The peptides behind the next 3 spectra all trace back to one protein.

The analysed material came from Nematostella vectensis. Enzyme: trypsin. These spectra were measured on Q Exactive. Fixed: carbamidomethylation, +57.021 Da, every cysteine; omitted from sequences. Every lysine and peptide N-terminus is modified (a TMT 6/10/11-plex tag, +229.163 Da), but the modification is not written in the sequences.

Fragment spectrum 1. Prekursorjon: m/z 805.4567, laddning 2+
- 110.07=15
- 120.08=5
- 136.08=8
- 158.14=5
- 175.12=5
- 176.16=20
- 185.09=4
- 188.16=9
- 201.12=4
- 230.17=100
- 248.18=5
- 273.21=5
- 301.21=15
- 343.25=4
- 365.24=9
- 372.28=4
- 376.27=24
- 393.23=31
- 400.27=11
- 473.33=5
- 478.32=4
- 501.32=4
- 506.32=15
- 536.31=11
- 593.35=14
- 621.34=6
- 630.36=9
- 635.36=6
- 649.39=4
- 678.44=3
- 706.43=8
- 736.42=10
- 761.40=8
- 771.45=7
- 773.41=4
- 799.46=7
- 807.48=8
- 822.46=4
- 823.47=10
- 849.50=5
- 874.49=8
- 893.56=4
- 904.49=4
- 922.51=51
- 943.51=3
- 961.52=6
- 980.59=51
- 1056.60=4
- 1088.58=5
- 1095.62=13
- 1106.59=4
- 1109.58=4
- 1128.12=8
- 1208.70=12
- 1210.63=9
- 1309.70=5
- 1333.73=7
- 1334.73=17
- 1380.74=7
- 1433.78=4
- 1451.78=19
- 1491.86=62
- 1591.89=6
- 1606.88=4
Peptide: AVTEMLSICK
Match confidence: very strong, 99%
Competing matches: none
Peak labels:
- 110.07=15 <none>
- 120.08=5 <none>
- 136.08=8 <none>
- 158.14=5 <none>
- 175.12=5 <none>
- 176.16=20 <none>
- 185.09=4 <none>
- 188.16=9 <none>
- 201.12=4 <none>
- 230.17=100 <whole tag>
- 248.18=5 <none>
- 273.21=5 <a1>
- 301.21=15 <b1>
- 343.25=4 <none>
- 365.24=9 <none>
- 372.28=4 <a2>
- 376.27=24 <y1>
- 393.23=31 <none>
- 400.27=11 <b2>
- 473.33=5 <a3>
- 478.32=4 <none>
- 501.32=4 <b3>
- 506.32=15 <none>
- 536.31=11 <y2>
- 593.35=14 <none>
- 621.34=6 <none>
- 630.36=9 <b4>
- 635.36=6 <none>
- 649.39=4 <y3>
- 678.44=3 <none>
- 706.43=8 <none>
- 736.42=10 <y4>
- 761.40=8 <b5>
- 771.45=7 <none>
- 773.41=4 <none>
- 799.46=7 <none>
- 807.48=8 <none>
- 822.46=4 <none>
- 823.47=10 <none>
- 849.50=5 <y5>
- 874.49=8 <b6>
- 893.56=4 <none>
- 904.49=4 <none>
- 922.51=51 <none>
- 943.51=3 <b7-H2O>
- 961.52=6 <b7>
- 980.59=51 <none>
- 1056.60=4 <b8-H2O>
- 1088.58=5 <none>
- 1095.62=13 <none>
- 1106.59=4 <none>
- 1109.58=4 <y7>
- 1128.12=8 <none>
- 1208.70=12 <none>
- 1210.63=9 <y8>
- 1309.70=5 <y9>
- 1333.73=7 <none>
- 1334.73=17 <none>
- 1380.74=7 <none>
- 1433.78=4 <none>
- 1451.78=19 <none>
- 1491.86=62 <none>
- 1591.89=6 <none>
- 1606.88=4 <none>

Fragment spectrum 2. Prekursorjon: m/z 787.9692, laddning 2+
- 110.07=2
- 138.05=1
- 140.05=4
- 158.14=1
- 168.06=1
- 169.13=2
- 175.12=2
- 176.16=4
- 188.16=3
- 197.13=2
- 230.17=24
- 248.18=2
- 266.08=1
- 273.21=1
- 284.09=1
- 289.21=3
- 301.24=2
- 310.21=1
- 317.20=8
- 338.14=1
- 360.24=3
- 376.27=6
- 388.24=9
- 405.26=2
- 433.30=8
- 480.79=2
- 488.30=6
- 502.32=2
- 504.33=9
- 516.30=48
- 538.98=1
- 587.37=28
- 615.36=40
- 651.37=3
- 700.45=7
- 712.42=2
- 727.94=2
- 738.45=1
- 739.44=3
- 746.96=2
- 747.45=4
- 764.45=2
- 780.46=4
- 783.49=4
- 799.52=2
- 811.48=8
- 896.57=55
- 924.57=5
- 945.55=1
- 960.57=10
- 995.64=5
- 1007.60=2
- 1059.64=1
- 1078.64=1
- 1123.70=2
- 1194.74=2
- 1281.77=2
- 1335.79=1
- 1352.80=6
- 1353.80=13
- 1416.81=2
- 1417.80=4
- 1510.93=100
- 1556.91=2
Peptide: SAQVPVIM[Oxidation]AGK
Match confidence: very strong, 99%
Competing matches: none
Peak labels:
- 110.07=2 <none>
- 138.05=1 <none>
- 140.05=4 <none>
- 158.14=1 <none>
- 168.06=1 <none>
- 169.13=2 <none>
- 175.12=2 <none>
- 176.16=4 <none>
- 188.16=3 <none>
- 197.13=2 <none>
- 230.17=24 <whole tag>
- 248.18=2 <none>
- 266.08=1 <none>
- 273.21=1 <none>
- 284.09=1 <none>
- 289.21=3 <a1>
- 301.24=2 <none>
- 310.21=1 <internal-PVI>
- 317.20=8 <b1>
- 338.14=1 <none>
- 360.24=3 <a2>
- 376.27=6 <y1>
- 388.24=9 <b2>
- 405.26=2 <none>
- 433.30=8 <y2>
- 480.79=2 <y7++>
- 488.30=6 <a3>
- 502.32=2 <none>
- 504.33=9 <y3>
- 516.30=48 <b3>
- 538.98=1 <none>
- 587.37=28 <a4>
- 615.36=40 <b4>
- 651.37=3 <y4>
- 700.45=7 <y5-CH4SO>
- 712.42=2 <b5>
- 727.94=2 <none>
- 738.45=1 <none>
- 739.44=3 <none>
- 746.96=2 <none>
- 747.45=4 <none>
- 764.45=2 <y5>
- 780.46=4 <none>
- 783.49=4 <a6>
- 799.52=2 <y6-CH4SO>
- 811.48=8 <b6>
- 896.57=55 <a7>
- 924.57=5 <b7>
- 945.55=1 <none>
- 960.57=10 <y7>
- 995.64=5 <y8-CH4SO>
- 1007.60=2 <b8-CH4SO>
- 1059.64=1 <y8>
- 1078.64=1 <b9-CH4SO>
- 1123.70=2 <y9-CH4SO>
- 1194.74=2 <y10-CH4SO>
- 1281.77=2 <none>
- 1335.79=1 <none>
- 1352.80=6 <none>
- 1353.80=13 <none>
- 1416.81=2 <none>
- 1417.80=4 <none>
- 1510.93=100 <none>
- 1556.91=2 <none>

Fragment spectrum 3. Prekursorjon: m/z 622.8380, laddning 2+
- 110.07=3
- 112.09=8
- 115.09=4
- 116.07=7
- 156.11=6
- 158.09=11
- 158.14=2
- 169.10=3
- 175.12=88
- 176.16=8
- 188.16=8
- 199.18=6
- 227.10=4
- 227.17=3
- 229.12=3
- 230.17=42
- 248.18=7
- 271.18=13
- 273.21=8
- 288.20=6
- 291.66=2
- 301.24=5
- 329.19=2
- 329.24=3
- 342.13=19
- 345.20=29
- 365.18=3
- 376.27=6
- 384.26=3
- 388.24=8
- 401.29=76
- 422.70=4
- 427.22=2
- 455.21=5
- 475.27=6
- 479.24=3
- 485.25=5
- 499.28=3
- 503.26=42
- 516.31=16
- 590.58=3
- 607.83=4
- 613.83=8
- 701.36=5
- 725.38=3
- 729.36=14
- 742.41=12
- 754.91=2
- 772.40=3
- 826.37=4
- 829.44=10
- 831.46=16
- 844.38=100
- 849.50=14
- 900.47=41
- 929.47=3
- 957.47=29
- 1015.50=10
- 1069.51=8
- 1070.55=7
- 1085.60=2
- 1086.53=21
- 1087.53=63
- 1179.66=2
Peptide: DASPEDLIR
Match confidence: very strong, 99%
Competing matches: none
Peak labels:
- 110.07=3 <none>
- 112.09=8 <imm(R-NH3)>
- 115.09=4 <none>
- 116.07=7 <none>
- 156.11=6 <none>
- 158.09=11 <y1-NH3>
- 158.14=2 <none>
- 169.10=3 <none>
- 175.12=88 <y1>
- 176.16=8 <none>
- 188.16=8 <none>
- 199.18=6 <internal-LI-CO>
- 227.10=4 <internal-PE>
- 227.17=3 <internal-LI>
- 229.12=3 <internal-DL>
- 230.17=42 <whole tag>
- 248.18=7 <none>
- 271.18=13 <y2-NH3>
- 273.21=8 <none>
- 288.20=6 <y2>
- 291.66=2 <none>
- 301.24=5 <none>
- 329.19=2 <none>
- 329.24=3 <none>
- 342.13=19 <internal-PED>
- 345.20=29 <b1>
- 365.18=3 <none>
- 376.27=6 <none>
- 384.26=3 <y3-NH3>
- 388.24=8 <a2>
- 401.29=76 <y3>
- 422.70=4 <none>
- 427.22=2 <none>
- 455.21=5 <internal-PEDL>
- 475.27=6 <a3>
- 479.24=3 <none>
- 485.25=5 <b3-H2O>
- 499.28=3 <y4-NH3>
- 503.26=42 <b3>
- 516.31=16 <y4>
- 590.58=3 <none>
- 607.83=4 <none>
- 613.83=8 <p-H2O++>
- 701.36=5 <a5>
- 725.38=3 <y6-NH3>
- 729.36=14 <b5>
- 742.41=12 <y6>
- 754.91=2 <none>
- 772.40=3 <none>
- 826.37=4 <b6-H2O>
- 829.44=10 <y7>
- 831.46=16 <none>
- 844.38=100 <b6>
- 849.50=14 <none>
- 900.47=41 <y8>
- 929.47=3 <a7>
- 957.47=29 <b7>
- 1015.50=10 <none>
- 1069.51=8 <none>
- 1070.55=7 <b8>
- 1085.60=2 <none>
- 1086.53=21 <none>
- 1087.53=63 <none>
- 1179.66=2 <none>

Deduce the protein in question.
Talin (NEMVEDRAFT_v1g159935, A7RL15).